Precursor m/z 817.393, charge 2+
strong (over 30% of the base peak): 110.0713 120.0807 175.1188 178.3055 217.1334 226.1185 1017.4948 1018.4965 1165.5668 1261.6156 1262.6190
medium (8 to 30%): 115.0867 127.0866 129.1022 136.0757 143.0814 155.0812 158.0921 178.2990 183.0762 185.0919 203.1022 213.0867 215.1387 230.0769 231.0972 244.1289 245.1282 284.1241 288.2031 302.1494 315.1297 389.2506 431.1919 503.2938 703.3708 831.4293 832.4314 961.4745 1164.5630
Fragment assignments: 175.1188 = y1, 288.2031 = y2, 389.2506 = y3, 503.2938 = y4, 703.3708 = y6, 831.4293 = y7, 1017.4948 = y9, 1164.5630 = y10, 1261.6156 = y11, 143.0814 = b2, 244.1289 = b3, 158.0921 = y1-NH3, 226.1185 = b3-H2O, 115.0867 = a2, 302.1494 = internal PFG, 315.1297 = internal GEQ, 431.1919 = internal EPFG, 120.0807 = immonium F, 832.4314 = y7 iso1
First choice: AATEPFGEQAENTIR (99%)
Modifications: none
Molecular formula: C69H108N20O26
Monoisotopic mass: 1632.7744 Da
Intensity explained: 44%
Bond coverage: 11 of 14
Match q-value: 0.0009
Protein: carbonyl reductase (NADPH) (O3P69_012113, A0AAW0TEV2)
Residues: 97-111
Residues the ladder does not order: G7-E8, A10-E11

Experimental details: The origin of the sample is Scylla paramamosain. The peptides come from proteins digested with trypsin. The measurements used Orbitrap Fusion Lumos as the mass spectrometer and HCD for fragmentation.